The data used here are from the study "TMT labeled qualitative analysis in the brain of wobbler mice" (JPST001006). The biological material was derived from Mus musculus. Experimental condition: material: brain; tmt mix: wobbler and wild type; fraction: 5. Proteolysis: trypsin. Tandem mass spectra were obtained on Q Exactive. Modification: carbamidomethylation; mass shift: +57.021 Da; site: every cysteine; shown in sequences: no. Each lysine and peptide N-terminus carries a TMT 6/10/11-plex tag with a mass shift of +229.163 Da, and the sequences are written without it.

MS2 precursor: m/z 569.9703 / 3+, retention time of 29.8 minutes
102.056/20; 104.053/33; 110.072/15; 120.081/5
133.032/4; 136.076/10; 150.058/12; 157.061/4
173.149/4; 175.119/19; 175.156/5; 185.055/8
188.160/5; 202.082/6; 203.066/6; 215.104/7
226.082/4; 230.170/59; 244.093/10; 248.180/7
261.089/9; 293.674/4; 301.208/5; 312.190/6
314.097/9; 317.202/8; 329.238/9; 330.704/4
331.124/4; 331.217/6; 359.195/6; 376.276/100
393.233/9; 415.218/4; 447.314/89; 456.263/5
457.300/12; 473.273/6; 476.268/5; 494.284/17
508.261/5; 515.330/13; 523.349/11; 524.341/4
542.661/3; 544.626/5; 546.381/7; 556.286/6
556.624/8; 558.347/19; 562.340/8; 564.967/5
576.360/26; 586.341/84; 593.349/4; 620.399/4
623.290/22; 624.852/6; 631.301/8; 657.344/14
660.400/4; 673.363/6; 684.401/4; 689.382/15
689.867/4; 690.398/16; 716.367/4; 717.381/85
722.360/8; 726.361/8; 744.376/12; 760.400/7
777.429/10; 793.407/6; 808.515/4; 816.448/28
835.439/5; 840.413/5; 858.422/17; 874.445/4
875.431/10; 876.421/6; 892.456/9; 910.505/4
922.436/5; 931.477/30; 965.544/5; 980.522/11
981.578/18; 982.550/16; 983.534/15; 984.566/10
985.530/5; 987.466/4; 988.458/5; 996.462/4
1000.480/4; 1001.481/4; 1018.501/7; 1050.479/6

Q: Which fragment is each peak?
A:
376.276  y1
447.314  y2
576.360  y3
690.398  y4
777.429  y5
892.456  y6
329.238  b1
457.300  b2
586.341  b3
717.381  b4
816.448  b5
931.477  b6
1018.501  b7
760.400  y5-NH3
874.445  y6-H2O
875.431  y6-NH3
1001.481  b7-NH3
558.347  a3
689.382  a4
185.055  int DS-H2O
202.082  int SN
203.066  int DS
215.104  int VD
226.082  int NE-H2O
244.093  int NE
261.089  int EM
331.124  int SNE
102.056  immonium E
104.053  immonium M
230.170  whole tag

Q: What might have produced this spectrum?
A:
* VQEMVDSNEAK - almost certain, 99%

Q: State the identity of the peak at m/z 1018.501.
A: mz=1018.501; ion=b7; description=the first 7 residues (VQEMVDS), charge 1+

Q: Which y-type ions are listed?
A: y1, y2, y3, y4, y5 and y6.